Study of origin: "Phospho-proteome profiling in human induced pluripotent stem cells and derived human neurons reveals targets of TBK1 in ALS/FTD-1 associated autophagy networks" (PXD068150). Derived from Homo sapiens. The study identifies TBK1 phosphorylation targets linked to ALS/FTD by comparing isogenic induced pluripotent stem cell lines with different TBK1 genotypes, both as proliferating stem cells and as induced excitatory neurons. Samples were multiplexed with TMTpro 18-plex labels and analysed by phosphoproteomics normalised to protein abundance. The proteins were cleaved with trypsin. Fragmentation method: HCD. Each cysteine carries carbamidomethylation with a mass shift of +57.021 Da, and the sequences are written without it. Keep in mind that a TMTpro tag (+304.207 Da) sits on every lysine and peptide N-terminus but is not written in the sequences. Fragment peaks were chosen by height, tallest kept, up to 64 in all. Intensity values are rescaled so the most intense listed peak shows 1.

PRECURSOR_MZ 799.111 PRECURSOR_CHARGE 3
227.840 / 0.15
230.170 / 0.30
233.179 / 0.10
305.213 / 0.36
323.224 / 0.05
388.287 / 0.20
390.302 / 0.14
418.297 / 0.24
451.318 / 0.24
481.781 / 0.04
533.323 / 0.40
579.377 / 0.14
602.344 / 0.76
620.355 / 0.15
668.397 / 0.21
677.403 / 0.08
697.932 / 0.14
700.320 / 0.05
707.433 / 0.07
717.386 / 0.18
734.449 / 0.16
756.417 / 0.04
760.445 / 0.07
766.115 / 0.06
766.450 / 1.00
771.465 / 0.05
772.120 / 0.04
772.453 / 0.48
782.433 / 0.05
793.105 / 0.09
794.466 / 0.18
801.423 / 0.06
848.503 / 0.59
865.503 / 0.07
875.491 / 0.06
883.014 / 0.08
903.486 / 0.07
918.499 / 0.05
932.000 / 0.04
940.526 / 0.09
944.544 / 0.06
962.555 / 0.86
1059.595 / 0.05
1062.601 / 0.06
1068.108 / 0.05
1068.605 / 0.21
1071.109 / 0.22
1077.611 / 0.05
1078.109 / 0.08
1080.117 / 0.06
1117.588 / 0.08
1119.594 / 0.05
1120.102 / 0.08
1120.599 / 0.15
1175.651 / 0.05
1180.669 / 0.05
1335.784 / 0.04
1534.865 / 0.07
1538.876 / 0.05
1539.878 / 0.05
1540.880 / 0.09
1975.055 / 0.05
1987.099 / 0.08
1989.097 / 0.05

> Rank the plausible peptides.
IDS[+79.9663]PGFKPASQQK
Probability correct: 0.99
Other contenders: n/a

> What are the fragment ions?
766.450	precursor-H3PO4³⁺
962.555	y6
602.344	b3-H3PO4
848.503	y10²⁺
533.323	b2
305.213	intact tag
451.318	y1
418.297	b1
668.397	b7-H3PO4²⁺
717.386	b7²⁺
794.466	y4
734.449	int(PGFK)
579.377	y2
390.302	a1
697.932	y7²⁺
793.105	precursor-H2O³⁺
940.526	y12-H3PO4²⁺
883.014	y11-H3PO4²⁺
707.433	y3
865.503	y5
903.486	b6-H3PO4
944.544	y6-H2O
801.423	b9²⁺
771.465	y8²⁺
700.320	b3
932.000	y11²⁺
481.781	y6²⁺
756.417	b5-H3PO4
1335.784	b7-H3PO4

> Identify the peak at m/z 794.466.
The peak at m/z 794.466 comes from y4, that is, the last 4 residues (SQQK), charge 1+.